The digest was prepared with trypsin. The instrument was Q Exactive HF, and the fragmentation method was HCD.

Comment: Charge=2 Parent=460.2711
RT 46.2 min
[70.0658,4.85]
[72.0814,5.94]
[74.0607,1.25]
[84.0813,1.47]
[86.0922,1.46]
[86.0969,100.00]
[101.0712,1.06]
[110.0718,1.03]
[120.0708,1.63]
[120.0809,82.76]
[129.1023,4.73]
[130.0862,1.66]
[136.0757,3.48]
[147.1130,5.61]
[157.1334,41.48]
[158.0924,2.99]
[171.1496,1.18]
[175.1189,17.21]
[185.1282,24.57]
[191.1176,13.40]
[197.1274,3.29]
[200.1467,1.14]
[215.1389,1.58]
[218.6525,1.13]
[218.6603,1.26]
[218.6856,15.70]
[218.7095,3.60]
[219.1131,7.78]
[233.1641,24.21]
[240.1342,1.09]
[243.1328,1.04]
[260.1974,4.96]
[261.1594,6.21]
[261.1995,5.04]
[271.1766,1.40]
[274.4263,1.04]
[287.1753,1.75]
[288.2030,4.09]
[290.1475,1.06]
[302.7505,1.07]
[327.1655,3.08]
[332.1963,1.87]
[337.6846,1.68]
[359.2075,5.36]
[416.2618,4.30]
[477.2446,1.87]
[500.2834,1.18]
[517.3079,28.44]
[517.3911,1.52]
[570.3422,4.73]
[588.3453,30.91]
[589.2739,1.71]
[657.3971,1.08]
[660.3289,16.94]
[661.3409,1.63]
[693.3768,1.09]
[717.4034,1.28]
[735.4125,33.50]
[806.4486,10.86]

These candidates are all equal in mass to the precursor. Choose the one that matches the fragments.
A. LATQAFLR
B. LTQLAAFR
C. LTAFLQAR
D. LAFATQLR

Candidate D.

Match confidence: very high, 99%
Identified fragments:
- y1+, 175.1189
- y2+, 288.2030
- y3+, 416.2618
- y4+, 517.3079
- y5+, 588.3453
- y6+, 735.4125
- y7+, 806.4486
- b2+, 185.1282
- b3+, 332.1963
- y1-NH3+, 158.0924
- y2-NH3+, 271.1766
- y4-NH3+, 500.2834
- y6-H2O+, 717.4034
- y6-H2O++, 359.2075
- a2+, 157.1334
- internal AF-CO, 191.1176
- internal AF, 219.1131
- internal AFA, 290.1475
- imm T, 74.0607
- imm L/I, 86.0969
- imm Q, 101.0712
- imm F, 120.0809